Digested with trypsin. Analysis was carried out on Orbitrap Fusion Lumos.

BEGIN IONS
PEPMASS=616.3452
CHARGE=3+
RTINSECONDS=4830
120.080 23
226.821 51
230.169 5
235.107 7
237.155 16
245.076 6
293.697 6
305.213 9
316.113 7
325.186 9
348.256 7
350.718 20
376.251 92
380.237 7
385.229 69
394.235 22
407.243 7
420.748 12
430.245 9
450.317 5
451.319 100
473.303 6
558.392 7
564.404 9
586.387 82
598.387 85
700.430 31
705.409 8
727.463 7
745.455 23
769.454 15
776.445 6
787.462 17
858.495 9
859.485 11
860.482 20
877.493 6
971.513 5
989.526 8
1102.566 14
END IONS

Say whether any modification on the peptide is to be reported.
Affirmative: a TMTpro tag on the N-terminus and a TMTpro tag on K11.

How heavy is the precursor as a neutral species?
Applying (m/z − 1.00728) × 3 yields 1846.014 Da.

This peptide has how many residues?
The peptide has 11 residues.

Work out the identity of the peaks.
120.080 (imm(F)) | 245.076 (int. ED) | 305.213 (whole tag) | 316.113 (int. AED) | 325.186 (int. PLN) | 348.256 (a1) | 376.251 (b1) | 451.319 (y1) | 473.303 (b2) | 558.392 (a3) | 586.387 (b3) | 598.387 (y2) | 700.430 (b4) | 745.455 (y3) | 769.454 (b5-18) | 787.462 (b5) | 858.495 (b6) | 860.482 (y4) | 971.513 (y5-18) | 989.526 (y5) | 1102.566 (b8)

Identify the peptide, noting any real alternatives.
[TMTpro]-APLNSAEDFFK[TMTpro] - very strong, 99%

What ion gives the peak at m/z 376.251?
m/z 376.251 corresponds to b1, i.e. the first residue (A), charge 1+.

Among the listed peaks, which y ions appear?
y1, y2, y3, y4 and y5.

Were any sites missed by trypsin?
No, none.